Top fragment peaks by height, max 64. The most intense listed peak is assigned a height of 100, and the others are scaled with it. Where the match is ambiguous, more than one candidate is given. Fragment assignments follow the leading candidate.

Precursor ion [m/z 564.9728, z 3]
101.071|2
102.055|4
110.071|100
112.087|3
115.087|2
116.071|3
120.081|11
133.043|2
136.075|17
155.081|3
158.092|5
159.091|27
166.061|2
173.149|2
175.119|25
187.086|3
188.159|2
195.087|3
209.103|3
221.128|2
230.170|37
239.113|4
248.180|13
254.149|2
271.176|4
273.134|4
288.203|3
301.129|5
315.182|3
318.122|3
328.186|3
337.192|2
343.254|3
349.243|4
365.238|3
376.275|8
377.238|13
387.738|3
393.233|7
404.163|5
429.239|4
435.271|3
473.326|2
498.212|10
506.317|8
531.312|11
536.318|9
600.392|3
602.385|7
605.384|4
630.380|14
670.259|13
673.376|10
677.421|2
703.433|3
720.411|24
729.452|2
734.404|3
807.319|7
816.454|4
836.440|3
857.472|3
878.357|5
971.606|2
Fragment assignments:
- y1, 175.119
- y2, 288.203
- y3, 435.271
- y4, 536.318
- y5, 673.376
- y5^2+, 337.192
- y6, 836.440
- b1, 393.233
- b2, 506.317
- b3, 605.384
- b4, 720.411
- b5, 857.472
- b5^2+, 429.239
- y1-17, 158.092
- y2-17, 271.176
- y5-18^2+, 328.186
- a1, 365.238
- int. HT, 239.113
- int. HY-28, 273.134
- int. HY, 301.129
- imm H, 110.071
- imm R-17, 112.087
- imm F, 120.081
- imm Y, 136.075
- cleaved tag, 230.170
Leading candidate: [TMT6plex]-YLVDHYHTFLR (almost certain, 99%)
Formula: C78[13C]4H118N19[15N]O19 | Calculated monoisotopic mass: 1691.8987 Da | Error: -1.2 ppm | Source protein: Transmembrane protein 254 (Tmem254, P0DN89) | Measured neutral mass: 1691.897 Da | Stretches of unproven order: none
Probably mixed in: [TMT6plex]-FPGVWAHGDYC[Carbamidomethyl]R (3+, m/z 565.27): y3 498.212, b3 531.312, b4 630.380, y5 670.259, y6 807.319, b5 816.454, y7 878.357

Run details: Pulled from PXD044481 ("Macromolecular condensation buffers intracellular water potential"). Material from Mus musculus was analysed. Conditions of this sample: material: primary lung fibroblasts; tmt channels: control, hypoosmotic, hyperosmotic, low temperature, high temperature (duplicates) mixed in one run. The peptides come from proteins digested with trypsin. Precursors were fragmented using HCD; instrument: Q Exactive.